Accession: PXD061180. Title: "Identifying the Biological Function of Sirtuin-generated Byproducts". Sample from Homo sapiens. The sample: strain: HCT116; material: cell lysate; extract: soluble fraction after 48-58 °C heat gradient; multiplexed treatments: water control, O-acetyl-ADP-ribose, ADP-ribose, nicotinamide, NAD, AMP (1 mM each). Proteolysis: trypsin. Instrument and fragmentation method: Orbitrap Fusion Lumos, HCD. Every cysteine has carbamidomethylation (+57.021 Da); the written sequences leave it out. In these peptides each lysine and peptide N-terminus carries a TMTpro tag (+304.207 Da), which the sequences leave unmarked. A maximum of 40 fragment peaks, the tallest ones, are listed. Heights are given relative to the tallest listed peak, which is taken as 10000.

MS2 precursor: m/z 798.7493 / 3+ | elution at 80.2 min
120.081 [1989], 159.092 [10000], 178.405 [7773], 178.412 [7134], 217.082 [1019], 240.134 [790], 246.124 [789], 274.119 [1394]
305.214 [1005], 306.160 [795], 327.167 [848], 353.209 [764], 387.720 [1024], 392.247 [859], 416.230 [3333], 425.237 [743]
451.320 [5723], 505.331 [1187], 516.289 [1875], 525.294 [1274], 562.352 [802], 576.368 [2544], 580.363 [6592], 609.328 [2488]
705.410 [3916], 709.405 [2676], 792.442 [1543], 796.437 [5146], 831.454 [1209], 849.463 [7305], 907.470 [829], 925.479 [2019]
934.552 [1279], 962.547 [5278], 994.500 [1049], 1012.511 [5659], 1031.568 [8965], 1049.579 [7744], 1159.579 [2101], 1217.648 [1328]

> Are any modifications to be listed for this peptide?
No, none to report.

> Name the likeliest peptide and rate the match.
SLAESGLSWFSESEEK [99%]

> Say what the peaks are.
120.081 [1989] imm. F, 159.092 [10000] imm. W, 178.405 [7773] n/a, 178.412 [7134] n/a, 217.082 [1019] internal ES, 240.134 [790] n/a, 246.124 [789] internal SW-CO, 274.119 [1394] internal SW
305.214 [1005] cleaved tag, 306.160 [795] n/a, 327.167 [848] n/a, 353.209 [764] n/a, 387.720 [1024] n/a, 392.247 [859] b1+, 416.230 [3333] n/a, 425.237 [743] n/a
451.320 [5723] y1+, 505.331 [1187] b2+, 516.289 [1875] n/a, 525.294 [1274] n/a, 562.352 [802] y2-H2O+, 576.368 [2544] b3+, 580.363 [6592] y2+, 609.328 [2488] n/a
705.410 [3916] b4+, 709.405 [2676] y3+, 792.442 [1543] b5+, 796.437 [5146] y4+, 831.454 [1209] b6-H2O+, 849.463 [7305] b6+, 907.470 [829] y5-H2O+, 925.479 [2019] y5+
934.552 [1279] a7+, 962.547 [5278] b7+, 994.500 [1049] y6-H2O+, 1012.511 [5659] y6+, 1031.568 [8965] b8-H2O+, 1049.579 [7744] b8+, 1159.579 [2101] y7+, 1217.648 [1328] b9-H2O+

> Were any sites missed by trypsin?
No, none.

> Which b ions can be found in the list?
b1, b2, b3, b4, b5, b6, b7 and b8.

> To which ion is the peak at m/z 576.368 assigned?
What appears at m/z 576.368 is b3+, namely the first 3 residues (SLA), charge 1+.

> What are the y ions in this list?
y1, y2, y3, y4, y5, y6 and y7.